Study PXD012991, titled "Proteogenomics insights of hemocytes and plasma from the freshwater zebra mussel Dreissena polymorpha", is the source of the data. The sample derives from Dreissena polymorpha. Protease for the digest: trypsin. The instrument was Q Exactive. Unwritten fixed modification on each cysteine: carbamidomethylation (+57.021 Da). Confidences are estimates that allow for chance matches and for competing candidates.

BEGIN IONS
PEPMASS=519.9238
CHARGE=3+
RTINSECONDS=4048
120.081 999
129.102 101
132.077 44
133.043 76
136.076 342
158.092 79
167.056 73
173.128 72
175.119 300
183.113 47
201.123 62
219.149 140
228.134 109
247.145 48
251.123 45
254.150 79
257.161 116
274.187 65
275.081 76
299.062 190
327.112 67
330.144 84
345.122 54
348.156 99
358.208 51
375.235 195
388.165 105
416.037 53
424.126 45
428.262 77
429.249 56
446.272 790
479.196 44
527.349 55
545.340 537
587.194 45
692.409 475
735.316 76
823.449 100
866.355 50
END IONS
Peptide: INCPSYMFVATVR
P(correct): 0.99
Molecular formula: C69H108N18O19S2
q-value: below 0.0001
From protein: Dermatopontin (DPMN_014567, A0A9D4N9X5)
Residues: 30-42
Stretches of unproven order: I1-N2, P4-Y6
Fragment ions:
120.08 Imm-F
133.04 Imm-C(cam)
136.08 Imm-Y
158.09 y_1-NH3+
173.13 internal TV-CO
175.12 y_1+
183.11 internal TV-H2O
201.12 internal TV
219.15 internal FV-CO
228.13 b_2+
247.15 internal FV
257.16 y_2-NH3+
274.19 y_2+
275.08 internal NC
327.11 internal CPS-H2O
330.14 internal PSY-H2O
345.12 internal CPS
348.16 internal PSY
358.21 y_3-NH3+
375.24 y_3+
388.17 b_3+
428.26 y_4-H2O+
429.25 y_4-NH3+
446.27 y_4+
479.20 internal PSYM
545.34 y_5+
692.41 y_6+
735.32 b_6+
823.45 y_7+
866.36 b_7+